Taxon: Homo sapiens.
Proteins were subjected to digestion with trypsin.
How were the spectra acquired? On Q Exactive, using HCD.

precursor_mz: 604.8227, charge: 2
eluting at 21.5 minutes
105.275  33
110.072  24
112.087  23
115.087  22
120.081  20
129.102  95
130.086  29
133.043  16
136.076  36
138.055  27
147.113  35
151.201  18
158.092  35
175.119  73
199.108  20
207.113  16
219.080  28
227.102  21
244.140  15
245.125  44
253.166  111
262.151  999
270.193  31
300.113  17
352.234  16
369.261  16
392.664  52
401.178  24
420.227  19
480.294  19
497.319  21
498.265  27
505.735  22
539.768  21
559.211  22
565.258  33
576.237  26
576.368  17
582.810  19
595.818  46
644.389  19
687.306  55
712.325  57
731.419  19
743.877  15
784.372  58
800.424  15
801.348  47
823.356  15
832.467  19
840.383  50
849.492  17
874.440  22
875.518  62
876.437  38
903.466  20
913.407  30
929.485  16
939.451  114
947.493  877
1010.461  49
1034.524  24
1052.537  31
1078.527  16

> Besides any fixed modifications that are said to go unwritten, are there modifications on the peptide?
None to report.

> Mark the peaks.
mz,ion
175.119,y1 +R
262.151,y2 +S
565.258,y5 +STD
712.325,y6 +F
840.383,y7 +Q
939.451,y8 +V
270.193,b2 +LR
369.261,b3 +V
497.319,b4 +Q
644.389,b5 +F
731.419,b6 +S
832.467,b7 +T
947.493,b8 +D
1034.524,b9 +S
158.092,y1-NH3
244.140,y2-H2O
245.125,y2-NH3
823.356,y7-NH3
1078.527,y9-NH3
539.768,y9-NH3^2+
253.166,b2-NH3
352.234,b3-NH3
480.294,b4-NH3
929.485,b8-H2O
595.818,precursor-H2O^2+
112.087,Imm-R-NH3
120.081,Imm-F

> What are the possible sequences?
1. LRVQFSTDSR (confidence 0.99)